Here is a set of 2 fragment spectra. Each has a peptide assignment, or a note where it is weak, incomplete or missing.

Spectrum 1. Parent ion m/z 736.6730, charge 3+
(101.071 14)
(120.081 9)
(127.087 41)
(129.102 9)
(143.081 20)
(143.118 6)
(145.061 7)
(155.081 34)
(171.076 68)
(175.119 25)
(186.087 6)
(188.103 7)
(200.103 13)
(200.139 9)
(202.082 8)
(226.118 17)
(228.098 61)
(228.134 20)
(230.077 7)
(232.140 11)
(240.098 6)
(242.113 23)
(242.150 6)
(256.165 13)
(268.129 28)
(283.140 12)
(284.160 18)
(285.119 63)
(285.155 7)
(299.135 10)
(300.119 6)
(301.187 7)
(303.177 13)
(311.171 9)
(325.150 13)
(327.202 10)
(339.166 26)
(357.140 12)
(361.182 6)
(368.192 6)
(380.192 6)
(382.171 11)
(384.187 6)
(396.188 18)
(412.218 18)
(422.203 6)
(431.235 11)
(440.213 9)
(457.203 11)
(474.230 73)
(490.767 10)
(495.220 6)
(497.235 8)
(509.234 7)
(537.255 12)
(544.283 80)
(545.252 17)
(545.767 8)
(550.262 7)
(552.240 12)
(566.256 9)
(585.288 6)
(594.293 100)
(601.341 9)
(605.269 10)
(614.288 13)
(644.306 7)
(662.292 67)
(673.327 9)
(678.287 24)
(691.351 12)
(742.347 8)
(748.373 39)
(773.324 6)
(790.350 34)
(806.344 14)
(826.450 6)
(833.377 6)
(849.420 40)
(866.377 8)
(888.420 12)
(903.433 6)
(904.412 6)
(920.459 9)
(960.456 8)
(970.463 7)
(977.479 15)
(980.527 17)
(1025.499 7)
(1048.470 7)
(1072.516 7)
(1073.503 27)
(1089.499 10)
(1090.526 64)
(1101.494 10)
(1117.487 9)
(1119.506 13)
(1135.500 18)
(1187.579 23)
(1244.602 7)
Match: GPAGP[Oxidation]P[Oxidation]GPP[Oxidation]GASGSP[Oxidation]GLQGMP[Oxidation]GER - tentative, 40% or GP[Oxidation]AGPP[Oxidation]GPP[Oxidation]GASGSP[Oxidation]GLQGMP[Oxidation]GER - doubtful, 15% or GPAGPP[Oxidation]GP[Oxidation]P[Oxidation]GASGSP[Oxidation]GLQGMP[Oxidation]GER - doubtful, 15%
The site of the modification is ambiguous.
Precursor neutral mass: 2206.997 Da
Fragment matches (first sequence): immonium Q (101.071), a(2) (127.087), b(2) (155.081), y(1) (175.119), b(3) (226.118), int AGP[Oxidation] (242.113), int P[Oxidation]GP (268.129), b(4) (283.140), int P[Oxidation]GL (284.160), int P[Oxidation]GE (300.119), int GPP[Oxidation]G (325.150), int PAGP[Oxidation] (339.166), y(3) (361.182), a(5) (368.192), b(5) (396.188), int P[Oxidation]GLQ (412.218), y(4)-NH3 (457.203), y(4) (474.230), b(6) (509.234), y(10)++ (537.255), b(7) (566.256), y(5) (605.269), y(6) (662.292), y(7)-NH3 (773.324), y(7) (790.350), b(10) (833.377), y(8) (903.433), b(11) (904.412), y(9) (960.456), b(13) (1048.470), y(10) (1073.503), b(14)-H2O (1117.487), b(14) (1135.500)

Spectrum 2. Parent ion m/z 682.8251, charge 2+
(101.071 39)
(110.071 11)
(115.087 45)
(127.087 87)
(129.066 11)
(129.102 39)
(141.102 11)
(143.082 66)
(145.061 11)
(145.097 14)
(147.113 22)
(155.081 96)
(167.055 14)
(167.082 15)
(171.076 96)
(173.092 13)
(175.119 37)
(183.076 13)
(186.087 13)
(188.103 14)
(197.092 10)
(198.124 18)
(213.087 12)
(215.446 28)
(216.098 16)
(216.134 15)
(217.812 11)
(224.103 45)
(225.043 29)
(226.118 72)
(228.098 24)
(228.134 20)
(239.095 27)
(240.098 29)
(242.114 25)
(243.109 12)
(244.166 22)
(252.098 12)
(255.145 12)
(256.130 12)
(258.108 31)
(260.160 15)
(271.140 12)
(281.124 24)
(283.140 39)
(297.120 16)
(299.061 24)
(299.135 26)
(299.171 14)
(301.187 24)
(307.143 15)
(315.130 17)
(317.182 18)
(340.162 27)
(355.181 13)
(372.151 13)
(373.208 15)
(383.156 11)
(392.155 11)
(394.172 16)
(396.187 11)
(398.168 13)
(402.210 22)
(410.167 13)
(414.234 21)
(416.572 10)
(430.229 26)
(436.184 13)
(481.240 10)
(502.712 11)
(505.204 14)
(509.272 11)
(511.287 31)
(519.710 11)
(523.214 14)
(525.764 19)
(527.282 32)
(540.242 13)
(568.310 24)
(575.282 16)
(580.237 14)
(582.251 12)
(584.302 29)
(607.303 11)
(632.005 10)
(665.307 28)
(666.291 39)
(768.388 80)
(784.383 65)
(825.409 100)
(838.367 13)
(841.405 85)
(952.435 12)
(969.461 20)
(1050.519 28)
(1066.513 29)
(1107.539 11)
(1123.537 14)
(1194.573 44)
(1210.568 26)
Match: GP[Oxidation]SGPQGPSGPP[Oxidation]GP[Oxidation]K - doubtful, 25% or GP[Oxidation]SGPQGPSGP[Oxidation]P[Oxidation]GPK - doubtful, 15% or GPSGPQGP[Oxidation]SGPP[Oxidation]GP[Oxidation]K - doubtful, 15% or GPSGPQGP[Oxidation]SGP[Oxidation]P[Oxidation]GPK - doubtful, 10%
The site of the modification is ambiguous.
Precursor neutral mass: 1363.636 Da
Fragment matches (first sequence): immonium Q (101.071), y(1)-H2O (129.102), a(2) (143.082), y(1) (147.113), b(2) (171.076), int SGP-H2O (224.103), b(3)-H2O (240.098), int SGP (242.114), b(3) (258.108), y(2) (260.160), int GPQ (283.140), b(4)-H2O (297.120), int GPSG (299.135), y(3)-H2O (299.171), b(4) (315.130), y(3) (317.182), int GPQG (340.162), b(5)-H2O (394.172), y(4) (430.229), b(6)-NH3 (523.214), y(11)++ (525.764), y(5) (527.282), b(6) (540.242), b(7)-NH3 (580.237), y(6) (584.302), y(8) (768.388), y(9) (825.409), b(10) (838.367), y(11) (1050.519), y(12) (1107.539), y(13) (1194.573)

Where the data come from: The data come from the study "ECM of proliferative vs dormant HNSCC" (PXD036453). The study's record names Homo sapiens and Mus musculus. Cleaved with trypsin. For these measurements the instrument was LTQ Orbitrap Velos.